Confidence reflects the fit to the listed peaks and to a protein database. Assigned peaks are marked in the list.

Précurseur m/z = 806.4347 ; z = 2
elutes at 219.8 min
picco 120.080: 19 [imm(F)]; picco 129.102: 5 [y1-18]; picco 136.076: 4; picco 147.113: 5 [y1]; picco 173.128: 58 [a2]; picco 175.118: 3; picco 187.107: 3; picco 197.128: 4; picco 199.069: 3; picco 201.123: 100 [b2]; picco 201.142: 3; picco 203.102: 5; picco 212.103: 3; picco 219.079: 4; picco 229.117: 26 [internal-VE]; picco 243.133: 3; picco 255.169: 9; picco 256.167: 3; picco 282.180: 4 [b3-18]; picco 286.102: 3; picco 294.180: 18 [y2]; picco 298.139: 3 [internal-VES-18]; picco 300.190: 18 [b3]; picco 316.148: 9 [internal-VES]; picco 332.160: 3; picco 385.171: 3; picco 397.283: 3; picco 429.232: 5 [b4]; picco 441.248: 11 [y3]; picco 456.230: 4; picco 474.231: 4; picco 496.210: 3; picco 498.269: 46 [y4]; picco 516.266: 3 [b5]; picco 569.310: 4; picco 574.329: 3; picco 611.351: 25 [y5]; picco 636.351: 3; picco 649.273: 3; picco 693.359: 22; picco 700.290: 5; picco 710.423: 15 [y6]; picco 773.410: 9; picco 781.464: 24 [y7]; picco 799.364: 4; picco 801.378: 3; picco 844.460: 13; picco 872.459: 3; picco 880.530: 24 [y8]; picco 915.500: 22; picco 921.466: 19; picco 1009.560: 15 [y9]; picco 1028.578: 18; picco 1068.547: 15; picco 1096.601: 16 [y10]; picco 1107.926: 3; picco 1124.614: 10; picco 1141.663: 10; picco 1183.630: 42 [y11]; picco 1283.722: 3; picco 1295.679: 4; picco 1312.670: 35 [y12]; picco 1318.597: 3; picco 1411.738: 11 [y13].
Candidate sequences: {"SLVESSEVAVIGFFK": 0.99}
Molecular formula: C75H118N16O23
Error: -0.5 ppm
Explained intensity: 69%
From protein: Protein disulfide-isomerase (P4HB, P07237)
Position in protein: 148-162
Taxon: Homo sapiens
Measured neutral mass: 1610.855 Da

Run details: Source species: Homo sapiens. Recorded for this sample: strain: K562; treatment: none (nuclear proteome); extract: nuclear extract, FASP digest; method: label-free, UPS2 spike-in. Fragmentation type: HCD.